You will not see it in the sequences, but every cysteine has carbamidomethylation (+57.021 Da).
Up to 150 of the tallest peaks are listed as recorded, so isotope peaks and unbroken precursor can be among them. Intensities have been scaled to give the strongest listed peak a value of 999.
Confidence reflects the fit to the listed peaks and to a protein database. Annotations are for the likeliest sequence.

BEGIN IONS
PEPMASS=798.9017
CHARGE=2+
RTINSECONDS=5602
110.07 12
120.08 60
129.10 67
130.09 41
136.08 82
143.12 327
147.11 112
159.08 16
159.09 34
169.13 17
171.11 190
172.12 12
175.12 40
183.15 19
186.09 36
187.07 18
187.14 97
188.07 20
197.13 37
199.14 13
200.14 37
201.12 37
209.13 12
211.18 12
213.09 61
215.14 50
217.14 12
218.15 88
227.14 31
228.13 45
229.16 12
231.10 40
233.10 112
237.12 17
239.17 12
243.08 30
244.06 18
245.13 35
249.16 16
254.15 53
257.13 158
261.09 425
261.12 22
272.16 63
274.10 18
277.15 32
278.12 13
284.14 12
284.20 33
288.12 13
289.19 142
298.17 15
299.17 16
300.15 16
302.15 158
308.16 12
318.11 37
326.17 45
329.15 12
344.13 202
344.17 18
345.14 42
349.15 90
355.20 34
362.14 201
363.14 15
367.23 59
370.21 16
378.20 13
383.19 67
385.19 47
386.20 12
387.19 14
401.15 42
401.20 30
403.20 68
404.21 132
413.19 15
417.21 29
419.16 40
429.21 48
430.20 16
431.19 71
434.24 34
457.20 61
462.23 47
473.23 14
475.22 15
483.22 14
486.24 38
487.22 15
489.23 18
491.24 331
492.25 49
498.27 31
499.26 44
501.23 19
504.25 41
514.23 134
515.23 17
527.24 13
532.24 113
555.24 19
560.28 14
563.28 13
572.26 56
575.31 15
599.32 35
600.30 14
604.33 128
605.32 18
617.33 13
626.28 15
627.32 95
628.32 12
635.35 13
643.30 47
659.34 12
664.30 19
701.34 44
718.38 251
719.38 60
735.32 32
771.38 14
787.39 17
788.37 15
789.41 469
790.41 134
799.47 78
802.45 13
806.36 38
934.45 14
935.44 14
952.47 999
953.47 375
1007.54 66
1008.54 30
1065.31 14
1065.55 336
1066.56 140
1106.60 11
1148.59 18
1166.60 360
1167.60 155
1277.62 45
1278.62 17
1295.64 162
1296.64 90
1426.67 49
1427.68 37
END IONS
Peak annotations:
147.11,y1
218.15,y2
289.19,y3
404.21,y4
491.24,y5
604.33,y6
718.38,y7
789.41,y8
952.47,y9
1065.55,y10
1166.60,y11
1295.64,y12
171.11,b2
302.15,b3
431.19,b4
532.24,b5
129.10,y1-H2O
130.09,y1-NH3
200.14,y2-H2O
201.12,y2-NH3
272.16,y3-NH3
386.20,y4-H2O
387.19,y4-NH3
473.23,y5-H2O
701.34,y7-NH3
935.44,y9-NH3
1148.59,y11-H2O
284.14,b3-H2O
413.19,b4-H2O
514.23,b5-H2O
627.32,b6-H2O
143.12,a2
403.20,a4
504.25,a5
159.08,internal DA-CO
186.09,internal AN
187.07,internal DA
187.14,internal TI-CO
197.13,internal TI-H2O
213.09,internal ET-H2O
215.14,internal TI
217.14,internal IM-CO
228.13,internal NI
231.10,internal ET
233.10,internal ME-CO
243.08,internal ME-H2O
245.13,internal IM
249.16,internal IY-CO
261.09,internal ME
274.10,internal SDA
277.15,internal IY
299.17,internal ANI
344.13,internal MET-H2O
349.15,internal YAN
362.14,internal MET
378.20,internal TIY
462.23,internal IYAN
475.22,internal IMET
136.08,Imm-Y
172.12,b2 isotope
363.14,internal MET isotope
492.25,y5 isotope
515.23,b5-H2O isotope
628.32,b6-H2O isotope
719.38,y7 isotope
790.41,y8 isotope
953.47,y9 isotope
1066.56,y10 isotope
1167.60,y11 isotope
1296.64,y12 isotope
Likeliest peptide: GIMETIYANISDAAK
Chance of being right: 99%
Intensity explained: 77%
Stretches of unproven order: G1-I2

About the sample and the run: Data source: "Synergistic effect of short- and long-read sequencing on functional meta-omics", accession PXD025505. Proteins co-extracted from frozen feces (Qiagen AllPrep, APP buffer precipitation); 1 µg run into one SDS gel band, in-gel reduction, alkylation and trypsin digestion; nanoLC-MS/MS with a 120 min gradient on a Q Exactive HF, data-dependent top-10. Recorded for this sample: organism: human gut metagenome; material: feces; clinical group: healthy; extract: protein fraction from sequential DNA/RNA/protein extraction, in-gel tryptic digest. Digestion enzyme: trypsin. Mass spectrometer: Q Exactive HF.